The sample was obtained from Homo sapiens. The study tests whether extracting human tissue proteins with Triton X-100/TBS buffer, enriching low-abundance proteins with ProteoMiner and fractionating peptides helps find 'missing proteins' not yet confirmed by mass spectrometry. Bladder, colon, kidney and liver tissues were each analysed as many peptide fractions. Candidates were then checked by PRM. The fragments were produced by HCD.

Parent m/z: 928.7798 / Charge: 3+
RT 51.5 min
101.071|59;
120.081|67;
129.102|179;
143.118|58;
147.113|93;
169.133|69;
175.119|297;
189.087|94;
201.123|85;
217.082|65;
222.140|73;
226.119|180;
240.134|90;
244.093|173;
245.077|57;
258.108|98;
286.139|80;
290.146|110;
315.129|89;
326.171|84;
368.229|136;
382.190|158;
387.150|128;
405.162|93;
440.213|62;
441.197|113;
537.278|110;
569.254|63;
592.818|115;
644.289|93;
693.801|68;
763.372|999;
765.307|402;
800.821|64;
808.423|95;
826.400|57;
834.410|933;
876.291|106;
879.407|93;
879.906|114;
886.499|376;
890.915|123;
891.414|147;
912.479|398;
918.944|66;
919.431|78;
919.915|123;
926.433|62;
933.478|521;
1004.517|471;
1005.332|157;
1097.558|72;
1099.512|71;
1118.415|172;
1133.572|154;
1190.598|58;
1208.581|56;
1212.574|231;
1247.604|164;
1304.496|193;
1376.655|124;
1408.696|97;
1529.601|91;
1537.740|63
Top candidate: TSSEPAAKPEVDPVENEAVAPEFTNR
Confidence: near certain
Lower-ranked matches: none close
Modifications: none | Molecular formula: C119H186N32O45 | Calculated mass: 2783.3250 Da | Precursor mass error: -2.7 ppm | Protein match: Large ribosomal subunit protein uL18m (MRPL18, Q9H0U6) | Protein positions: 26-51 | Taxon: Homo sapiens | Observed mass: 2783.318 Da
Matched peaks: 120.081 = Imm-F, 175.119 = y1, 189.087 = b2, 217.082 = internal-SE, 240.134 = internal-PAA, 244.093 = internal-EN, 258.108 = b3-H2O, 315.129 = internal-NEA, 326.171 = internal-PEV, 368.229 = internal-PAAK, 382.190 = y6++, 387.150 = b4-H2O, 405.162 = b4, 440.213 = internal-PVEN, 441.197 = internal-PEVD, 537.278 = y4, 569.254 = internal-PVENE, 644.289 = b7, 763.372 = y6, 826.400 = b16++, 834.410 = y7, 890.915 = b17++, 891.414 = b17++ isotope, 926.433 = b18++, 933.478 = y8, 1004.517 = y9, 1097.558 = b11, 1190.598 = y22++, 1212.574 = b12, 1247.604 = y11, 1376.655 = y12, 1408.696 = b14, 1537.740 = b15